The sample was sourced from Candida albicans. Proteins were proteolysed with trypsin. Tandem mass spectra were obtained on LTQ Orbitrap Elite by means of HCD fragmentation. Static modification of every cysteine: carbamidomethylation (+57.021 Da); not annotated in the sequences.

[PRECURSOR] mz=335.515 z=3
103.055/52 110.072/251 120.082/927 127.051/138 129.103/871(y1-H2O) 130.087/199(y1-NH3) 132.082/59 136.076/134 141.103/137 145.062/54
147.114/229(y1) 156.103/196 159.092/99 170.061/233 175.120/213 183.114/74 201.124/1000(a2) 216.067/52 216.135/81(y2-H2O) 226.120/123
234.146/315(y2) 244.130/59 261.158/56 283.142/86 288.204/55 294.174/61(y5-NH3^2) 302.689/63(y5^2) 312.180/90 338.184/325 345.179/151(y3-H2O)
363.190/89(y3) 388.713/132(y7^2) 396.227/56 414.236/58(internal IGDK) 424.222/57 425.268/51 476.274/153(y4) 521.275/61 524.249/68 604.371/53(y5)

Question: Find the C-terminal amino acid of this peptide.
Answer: Lysine, written K.

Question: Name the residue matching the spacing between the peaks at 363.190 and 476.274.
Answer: Gap: 113.084 | Match: leucine or isoleucine (L/I) | Residue mass: 113.084

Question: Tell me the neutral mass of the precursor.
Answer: M = (m/z − 1.00728) × 3 = 1003.523 Da.

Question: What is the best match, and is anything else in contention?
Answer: DIGDKIESK (confidence 99%)

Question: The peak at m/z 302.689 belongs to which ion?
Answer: Peak m/z 302.689 -> y5^2: the last 5 residues (KIESK), charge 2+.

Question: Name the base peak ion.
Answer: Ion a2 is the peak at m/z 201.124: the first 2 residues (DI), charge 1+, minus CO.

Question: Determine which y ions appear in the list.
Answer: y1, y2, y3, y4, y5 and y7.